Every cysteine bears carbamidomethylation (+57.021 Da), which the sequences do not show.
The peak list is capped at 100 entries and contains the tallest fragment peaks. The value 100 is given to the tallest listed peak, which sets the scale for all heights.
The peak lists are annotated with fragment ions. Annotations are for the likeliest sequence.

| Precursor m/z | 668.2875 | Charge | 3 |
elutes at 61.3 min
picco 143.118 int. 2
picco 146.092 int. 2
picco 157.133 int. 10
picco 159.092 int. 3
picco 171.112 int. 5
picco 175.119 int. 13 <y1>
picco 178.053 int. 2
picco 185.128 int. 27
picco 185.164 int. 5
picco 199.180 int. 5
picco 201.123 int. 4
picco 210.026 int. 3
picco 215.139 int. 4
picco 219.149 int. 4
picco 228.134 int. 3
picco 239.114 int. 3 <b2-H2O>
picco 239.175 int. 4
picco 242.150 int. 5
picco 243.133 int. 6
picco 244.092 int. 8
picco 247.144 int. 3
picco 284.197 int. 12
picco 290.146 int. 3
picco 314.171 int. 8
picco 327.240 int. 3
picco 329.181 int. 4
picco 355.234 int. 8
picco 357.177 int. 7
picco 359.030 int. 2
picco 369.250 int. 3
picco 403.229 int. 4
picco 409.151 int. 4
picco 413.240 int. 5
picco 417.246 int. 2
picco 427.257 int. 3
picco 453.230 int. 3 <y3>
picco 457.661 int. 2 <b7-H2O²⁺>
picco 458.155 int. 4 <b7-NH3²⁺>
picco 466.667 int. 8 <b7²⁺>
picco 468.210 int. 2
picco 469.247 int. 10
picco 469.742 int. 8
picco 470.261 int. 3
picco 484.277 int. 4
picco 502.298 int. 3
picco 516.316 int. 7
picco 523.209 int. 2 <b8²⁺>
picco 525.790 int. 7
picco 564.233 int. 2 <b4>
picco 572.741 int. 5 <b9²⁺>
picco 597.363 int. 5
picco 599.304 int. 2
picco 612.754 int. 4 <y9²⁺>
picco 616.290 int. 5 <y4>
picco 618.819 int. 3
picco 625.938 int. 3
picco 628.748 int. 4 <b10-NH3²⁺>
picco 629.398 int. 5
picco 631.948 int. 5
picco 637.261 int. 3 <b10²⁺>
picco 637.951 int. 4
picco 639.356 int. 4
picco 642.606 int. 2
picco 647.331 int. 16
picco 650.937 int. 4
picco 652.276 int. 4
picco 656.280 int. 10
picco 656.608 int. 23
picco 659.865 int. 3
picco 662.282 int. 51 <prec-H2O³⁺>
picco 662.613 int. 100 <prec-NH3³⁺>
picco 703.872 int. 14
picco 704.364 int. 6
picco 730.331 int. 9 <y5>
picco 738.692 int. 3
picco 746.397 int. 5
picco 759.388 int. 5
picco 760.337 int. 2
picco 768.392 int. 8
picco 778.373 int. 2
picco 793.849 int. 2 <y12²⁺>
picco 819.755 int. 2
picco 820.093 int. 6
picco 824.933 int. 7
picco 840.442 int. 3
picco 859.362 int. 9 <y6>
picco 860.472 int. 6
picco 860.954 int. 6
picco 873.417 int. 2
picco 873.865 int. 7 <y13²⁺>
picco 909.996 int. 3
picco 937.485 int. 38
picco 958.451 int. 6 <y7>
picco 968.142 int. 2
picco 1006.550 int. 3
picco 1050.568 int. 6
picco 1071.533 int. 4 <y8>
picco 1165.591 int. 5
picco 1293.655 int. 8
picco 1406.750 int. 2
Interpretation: QQCFSKDIVENYFMR, carrying a calcium ion in place of two protons (+37.947 Da) at an undetermined site
Certainty: probable
Alternative assignments: none
Source protein: Transcription intermediary factor 1-beta (TRIM28, Q13263)
Protein positions: 122-136
Species: Homo sapiens

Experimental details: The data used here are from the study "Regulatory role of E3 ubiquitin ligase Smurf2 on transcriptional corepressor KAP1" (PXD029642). The sample material stems from Homo sapiens. The study asks how the E3 ubiquitin ligase SMURF2 binds, ubiquitinates and regulates the transcriptional corepressor KAP1. FLAG-KAP1 was co-expressed in HEK293T cells with wild-type SMURF2, catalytically inactive SMURF2 (CG) or an empty MYC vector. FLAG-KAP1 complexes were immunoprecipitated and analysed by mass spectrometry to define the KAP1 interactome and its ubiquitination. The sample: strain: HEK293T; material: cells; genotype: FLAG-KAP1 overexpression. Proteolytic enzyme: trypsin. Fragmentation by HCD; spectra measured on Q Exactive.